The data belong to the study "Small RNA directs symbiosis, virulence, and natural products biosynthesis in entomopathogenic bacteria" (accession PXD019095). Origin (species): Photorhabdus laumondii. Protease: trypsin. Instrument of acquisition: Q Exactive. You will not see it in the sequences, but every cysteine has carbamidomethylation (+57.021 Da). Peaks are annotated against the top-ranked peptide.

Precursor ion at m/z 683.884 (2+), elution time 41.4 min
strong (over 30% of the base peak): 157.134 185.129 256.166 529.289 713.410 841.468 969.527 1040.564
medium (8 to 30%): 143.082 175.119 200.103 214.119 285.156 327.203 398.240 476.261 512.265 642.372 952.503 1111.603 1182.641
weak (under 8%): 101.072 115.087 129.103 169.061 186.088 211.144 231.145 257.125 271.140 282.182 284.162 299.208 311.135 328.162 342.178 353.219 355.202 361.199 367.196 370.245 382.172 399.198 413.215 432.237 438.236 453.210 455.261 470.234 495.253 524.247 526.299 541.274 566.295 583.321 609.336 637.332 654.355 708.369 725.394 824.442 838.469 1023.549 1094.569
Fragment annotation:
ion	m/z
immonium Q	101.072
int(AA-CO)	115.087
int(AA)	143.082
a2	157.134
y1	175.119
b2	185.129
int(AQ)	200.103
int(LP)	211.144
int(AAA)	214.119
b3	256.166
int(QQ)	257.125
int(AAQ)	271.140
int(ALP)	282.182
a4	299.208
b4	327.203
int(AQQ)	328.162
int(AAAQ)	342.178
int(ALPA)	353.219
y2	361.199
a5	370.245
b5	398.240
int(AAQQ)	399.198
y3	432.237
y4-NH3	512.265
b6	526.299
y4	529.289
b7-NH3	637.332
y5	642.372
b7	654.355
b8-NH3	708.369
y6	713.410
b8	725.394
y7-NH3	824.442
y7	841.468
y8-NH3	952.503
y8	969.527
y9	1040.564
y10-NH3	1094.569
y10	1111.603
y11	1182.641
Candidate sequences:
1. AIAAAQQALPAWR (99%)
PTMs: none; Elemental formula: C62H99N19O16; Explained intensity: 86%; Backbone bonds with an ion: 11 of 12; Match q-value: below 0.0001; From protein: Succinate-semialdehyde dehydrogenase (GPY51_03460, A0A6L9JMJ0); Taxon: Photorhabdus laumondii; Observed mass: 1365.753 Da